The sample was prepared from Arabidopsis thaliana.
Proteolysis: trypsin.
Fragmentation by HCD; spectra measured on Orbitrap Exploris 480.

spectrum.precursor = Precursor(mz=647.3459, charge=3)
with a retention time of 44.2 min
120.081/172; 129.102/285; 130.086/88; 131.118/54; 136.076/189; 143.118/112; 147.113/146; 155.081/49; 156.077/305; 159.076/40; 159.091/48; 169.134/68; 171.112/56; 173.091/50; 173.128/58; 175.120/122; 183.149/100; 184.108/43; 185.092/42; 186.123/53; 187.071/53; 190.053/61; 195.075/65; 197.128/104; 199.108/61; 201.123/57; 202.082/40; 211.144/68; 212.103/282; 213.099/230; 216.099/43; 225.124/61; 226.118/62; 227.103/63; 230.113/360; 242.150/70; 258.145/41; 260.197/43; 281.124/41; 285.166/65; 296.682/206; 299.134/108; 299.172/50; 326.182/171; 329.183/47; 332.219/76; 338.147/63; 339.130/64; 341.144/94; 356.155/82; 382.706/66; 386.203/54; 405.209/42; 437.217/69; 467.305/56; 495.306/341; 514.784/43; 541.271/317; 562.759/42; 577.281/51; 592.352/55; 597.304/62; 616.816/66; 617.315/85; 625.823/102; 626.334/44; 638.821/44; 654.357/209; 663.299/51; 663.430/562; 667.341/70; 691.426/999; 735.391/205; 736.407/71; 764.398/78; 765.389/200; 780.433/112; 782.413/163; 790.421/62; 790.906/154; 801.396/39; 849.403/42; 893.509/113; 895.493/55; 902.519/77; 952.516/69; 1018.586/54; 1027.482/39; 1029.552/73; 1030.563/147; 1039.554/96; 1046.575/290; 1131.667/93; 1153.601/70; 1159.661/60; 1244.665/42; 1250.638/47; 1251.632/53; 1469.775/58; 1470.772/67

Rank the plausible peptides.
TQIQPQDVHLIYVTER
Posterior probability: 0.99

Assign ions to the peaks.
175.120  y1
405.209  y3
667.341  y5
893.509  y7
1030.563  y8
1244.665  y10
1469.775  y12
735.391  y12(2+)
230.113  b2
790.421  y13-H2O(2+)
790.906  y13-NH3(2+)
212.103  b2-H2O
136.076  immonium Y
1470.772  y12+i

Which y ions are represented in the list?
y1, y3, y5, y7, y8, y10 and y12.

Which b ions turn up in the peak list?
b2.

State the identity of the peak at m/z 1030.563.
m/z 1030.563 represents y8, namely the last 8 residues (HLIYVTER), charge 1+.